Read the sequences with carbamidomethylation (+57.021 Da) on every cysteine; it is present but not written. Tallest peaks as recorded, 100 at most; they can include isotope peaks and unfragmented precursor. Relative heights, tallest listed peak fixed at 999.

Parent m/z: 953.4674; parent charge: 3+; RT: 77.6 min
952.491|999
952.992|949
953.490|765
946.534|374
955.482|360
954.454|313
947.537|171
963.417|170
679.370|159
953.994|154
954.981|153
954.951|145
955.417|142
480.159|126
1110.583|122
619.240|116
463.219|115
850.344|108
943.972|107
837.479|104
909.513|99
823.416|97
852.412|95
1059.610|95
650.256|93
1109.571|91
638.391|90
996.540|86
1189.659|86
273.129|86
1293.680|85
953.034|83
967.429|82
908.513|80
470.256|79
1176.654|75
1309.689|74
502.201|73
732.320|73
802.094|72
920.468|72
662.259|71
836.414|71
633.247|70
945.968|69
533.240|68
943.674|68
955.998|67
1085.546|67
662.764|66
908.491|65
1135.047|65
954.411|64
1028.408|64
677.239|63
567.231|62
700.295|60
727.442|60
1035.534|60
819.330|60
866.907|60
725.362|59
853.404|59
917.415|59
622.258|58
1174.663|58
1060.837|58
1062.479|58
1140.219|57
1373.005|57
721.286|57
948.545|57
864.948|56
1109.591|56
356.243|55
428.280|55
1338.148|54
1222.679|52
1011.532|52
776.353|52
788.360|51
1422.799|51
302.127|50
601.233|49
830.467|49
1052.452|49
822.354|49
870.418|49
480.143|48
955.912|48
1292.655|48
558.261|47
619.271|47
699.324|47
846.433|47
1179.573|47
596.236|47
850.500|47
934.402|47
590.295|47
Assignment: EAYVSCQNQGADLLSINSAAELTYLK [strong]
PTMs: only the fixed ones; Formula: C123H196N32O44S; Monoisotopic mass: 2857.3804 Da; Precursor error: -0.0 ppm; Explained intensity: 5%; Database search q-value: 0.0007; Source protein: Lymphocyte antigen 75 (LY75, O60449); Protein's organism: Homo sapiens; Measured neutral mass: 2857.380 Da
Assignments: 837.48 -> y7; 908.51 -> y8; 1109.59 -> y10; 1222.68 -> y11; 1309.69 -> y12; 1422.80 -> y13; 463.22 -> b4

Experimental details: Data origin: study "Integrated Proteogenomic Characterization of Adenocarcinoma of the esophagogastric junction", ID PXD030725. The analysed material came from Homo sapiens. Recorded for this sample: material: esophagogastric junction tissue. The peptides result from digestion with trypsin. Source instrument: autoflex.